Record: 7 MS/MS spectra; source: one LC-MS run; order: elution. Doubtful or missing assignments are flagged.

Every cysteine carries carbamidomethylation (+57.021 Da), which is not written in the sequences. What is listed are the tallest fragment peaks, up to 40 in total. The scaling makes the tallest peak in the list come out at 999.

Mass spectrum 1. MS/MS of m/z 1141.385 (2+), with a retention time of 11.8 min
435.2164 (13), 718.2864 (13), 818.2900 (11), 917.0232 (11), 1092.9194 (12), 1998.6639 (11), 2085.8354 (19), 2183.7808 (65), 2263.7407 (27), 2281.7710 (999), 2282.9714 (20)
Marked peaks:
435.22,y5+
718.29,b6+
1998.66,y18-H3PO4+
2281.77,p+
What it could be: {"GKHS(ph)LDS(ph)DEEEDDDDGGSSK": "uncertain", "GKHS(ph)LDSDEEEDDDDGGSS(ph)K": "outside chance", "GKHS(ph)LDSDEEEDDDDGGS(ph)SK": "outside chance"}
Too few site-determining ions to place the modification firmly.

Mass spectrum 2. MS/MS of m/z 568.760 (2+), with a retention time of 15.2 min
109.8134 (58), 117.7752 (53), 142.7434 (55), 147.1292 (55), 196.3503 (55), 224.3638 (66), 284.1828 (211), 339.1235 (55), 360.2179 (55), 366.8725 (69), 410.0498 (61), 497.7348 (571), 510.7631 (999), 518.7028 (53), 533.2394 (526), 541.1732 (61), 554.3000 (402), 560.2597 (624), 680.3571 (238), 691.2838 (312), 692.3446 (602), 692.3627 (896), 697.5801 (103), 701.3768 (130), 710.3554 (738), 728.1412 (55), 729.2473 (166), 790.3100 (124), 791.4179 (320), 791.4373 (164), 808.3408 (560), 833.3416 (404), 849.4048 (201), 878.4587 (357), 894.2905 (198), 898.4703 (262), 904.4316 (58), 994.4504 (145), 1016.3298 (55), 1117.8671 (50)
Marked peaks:
554.30,y4+
808.34,y6+
994.45,y8+
533.24,y9++
833.34,b8+
710.36,y6-H3PO4+
790.31,y6-H2O+
What it could be: {"AASVS(ph)SLHER": "uncertain", "AASVSS(ph)LHER": "uncertain"}
Too few site-determining ions to place the modification firmly.
Species: Homo sapiens

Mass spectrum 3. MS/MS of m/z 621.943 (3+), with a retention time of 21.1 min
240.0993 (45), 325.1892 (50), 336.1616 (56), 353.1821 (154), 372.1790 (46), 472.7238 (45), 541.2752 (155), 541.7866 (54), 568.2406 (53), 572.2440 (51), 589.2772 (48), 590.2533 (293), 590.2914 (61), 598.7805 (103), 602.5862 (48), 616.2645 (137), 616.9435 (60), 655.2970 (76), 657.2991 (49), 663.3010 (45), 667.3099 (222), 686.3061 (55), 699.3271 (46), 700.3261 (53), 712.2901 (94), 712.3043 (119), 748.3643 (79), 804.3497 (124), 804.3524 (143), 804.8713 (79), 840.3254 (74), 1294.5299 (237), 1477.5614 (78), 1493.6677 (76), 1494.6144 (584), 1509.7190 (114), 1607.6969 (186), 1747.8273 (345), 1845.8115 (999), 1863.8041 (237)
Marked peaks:
840.33,y7+
590.25,y10++
1294.53,y11+
712.29,y12++
1494.61,y13+
1607.70,y14+
804.35,y14++
598.78,y11-H3PO4++
663.30,y12-H3PO4++
1509.72,y14-H3PO4+
240.10,b2-NH3+
353.18,b3-NH3+
667.31,b6-H2O+
616.26,p-NH3+++
1863.80,p+
What it could be: {"QQIAEDPELTHSS(ph)SNK": "outside chance", "QQIAEDPELTHS(ph)SSNK": "outside chance", "QQIAEDPELT(ph)HSSSNK": "outside chance", "QQIAEDPELTHSSS(ph)NK": "outside chance"}
Too few site-determining ions to place the modification firmly.
Species: Homo sapiens

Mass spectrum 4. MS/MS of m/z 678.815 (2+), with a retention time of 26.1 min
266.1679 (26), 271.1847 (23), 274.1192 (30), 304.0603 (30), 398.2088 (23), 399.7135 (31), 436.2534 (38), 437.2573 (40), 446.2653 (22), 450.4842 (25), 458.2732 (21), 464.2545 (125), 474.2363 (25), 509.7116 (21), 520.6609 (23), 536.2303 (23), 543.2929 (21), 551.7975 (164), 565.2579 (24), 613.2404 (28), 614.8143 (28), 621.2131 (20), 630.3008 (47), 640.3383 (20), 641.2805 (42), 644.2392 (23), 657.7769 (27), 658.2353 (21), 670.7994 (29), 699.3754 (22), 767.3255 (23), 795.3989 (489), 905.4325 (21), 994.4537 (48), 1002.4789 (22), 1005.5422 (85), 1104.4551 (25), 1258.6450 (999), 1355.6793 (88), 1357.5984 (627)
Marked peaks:
795.40,y7+
398.21,y7++
1005.54,y9+
551.80,y10++
543.29,y10-NH3++
464.25,b5-H3PO4+
641.28,b6-H2O+
What it could be: {"SS(ph)PPLPPPAEER": "favoured", "S(ph)SPPLPPPAEER": "outside chance"}
Too few site-determining ions to place the modification firmly.
Species: Homo sapiens

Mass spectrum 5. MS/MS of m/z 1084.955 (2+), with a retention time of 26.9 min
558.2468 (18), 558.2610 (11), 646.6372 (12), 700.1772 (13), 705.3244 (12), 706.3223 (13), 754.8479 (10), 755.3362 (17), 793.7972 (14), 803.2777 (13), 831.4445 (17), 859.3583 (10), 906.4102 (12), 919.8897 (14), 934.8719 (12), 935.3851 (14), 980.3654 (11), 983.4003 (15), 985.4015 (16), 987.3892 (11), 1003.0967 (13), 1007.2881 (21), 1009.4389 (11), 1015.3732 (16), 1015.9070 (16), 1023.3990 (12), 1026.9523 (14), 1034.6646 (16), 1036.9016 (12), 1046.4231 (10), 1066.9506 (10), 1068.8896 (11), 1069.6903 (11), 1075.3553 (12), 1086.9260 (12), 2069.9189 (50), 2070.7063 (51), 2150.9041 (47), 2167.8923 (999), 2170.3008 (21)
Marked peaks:
934.87,y16++
985.40,y17++
558.25,b5+
705.32,b6+
1046.42,y9-NH3+
What it could be: {"AQTQEFQGSEDYETALS(ph)GK": "outside chance", "AQTQEFQGS(ph)EDYETALSGK": "outside chance", "AQTQEFQGSEDYET(ph)ALSGK": "outside chance", "AQTQEFQGSEDY(ph)ETALSGK": "outside chance"}
Too few site-determining ions to place the modification firmly.

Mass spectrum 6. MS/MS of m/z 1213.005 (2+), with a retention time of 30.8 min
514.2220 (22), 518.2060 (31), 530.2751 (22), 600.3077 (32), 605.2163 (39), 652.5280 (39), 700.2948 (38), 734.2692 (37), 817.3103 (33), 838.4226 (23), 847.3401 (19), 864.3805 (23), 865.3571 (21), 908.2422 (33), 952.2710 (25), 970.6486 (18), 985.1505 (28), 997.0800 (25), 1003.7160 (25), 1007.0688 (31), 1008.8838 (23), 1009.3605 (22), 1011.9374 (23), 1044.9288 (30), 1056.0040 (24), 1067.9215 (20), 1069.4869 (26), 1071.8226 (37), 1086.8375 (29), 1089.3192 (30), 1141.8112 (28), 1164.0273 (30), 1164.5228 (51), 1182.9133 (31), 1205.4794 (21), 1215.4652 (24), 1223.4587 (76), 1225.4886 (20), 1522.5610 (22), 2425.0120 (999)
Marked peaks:
600.31,y6+
1011.94,y19++
605.22,b6+
734.27,b7+
847.34,b8+
1223.46,b11+
1164.03,p-H3PO4++
2425.01,p+
1164.52,p-H3PO4++ M+1
What it could be: {"SEGEAMEICSEPVAAS(ph)PAPAGER": "probable"}
Mods: phosphorylation on S16 | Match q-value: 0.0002 | Species: Homo sapiens | Residues the ladder does not order: S1-E4, A5-M6, C9-E11, P12-P17, A18-R23

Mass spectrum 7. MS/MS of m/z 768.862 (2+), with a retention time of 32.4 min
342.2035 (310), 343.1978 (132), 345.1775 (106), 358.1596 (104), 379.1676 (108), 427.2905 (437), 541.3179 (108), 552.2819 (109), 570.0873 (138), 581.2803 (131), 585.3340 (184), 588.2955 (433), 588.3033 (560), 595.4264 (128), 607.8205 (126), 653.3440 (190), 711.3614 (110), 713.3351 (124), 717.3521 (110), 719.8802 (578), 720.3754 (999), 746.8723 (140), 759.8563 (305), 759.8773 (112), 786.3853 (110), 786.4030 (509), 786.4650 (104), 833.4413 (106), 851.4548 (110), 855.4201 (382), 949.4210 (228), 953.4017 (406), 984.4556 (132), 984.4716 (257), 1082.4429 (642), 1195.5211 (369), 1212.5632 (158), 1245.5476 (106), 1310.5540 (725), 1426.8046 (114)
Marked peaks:
588.30,y5+
345.18,y6++
786.40,y7+
953.40,y8+
1082.44,y9+
1195.52,y10+
1310.55,y11+
342.20,b3+
949.42,b8+
855.42,y8-H3PO4+
984.46,y9-H3PO4+
1212.56,y11-H3PO4+
653.34,b6-H3PO4+
851.45,b8-H3PO4+
719.88,p-H3PO4++
759.86,p-H2O++
358.16,int DLE
720.38,p-H3PO4++ M+1
What it could be: {"LIDLES(ph)PTPESQK": "secure"}
Mods: phosphorylation on S6 | Species: Homo sapiens | Residues the ladder does not order: P9-K13

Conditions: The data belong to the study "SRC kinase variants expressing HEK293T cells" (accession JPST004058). Sample organism: Homo sapiens. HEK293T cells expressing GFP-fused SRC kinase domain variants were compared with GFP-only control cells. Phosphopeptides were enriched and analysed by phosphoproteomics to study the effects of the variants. Recorded for this sample: strain: HEK293T; material: cell lysate; extract: TiO2 phosphopeptide enrichment. Proteolysis: trypsin.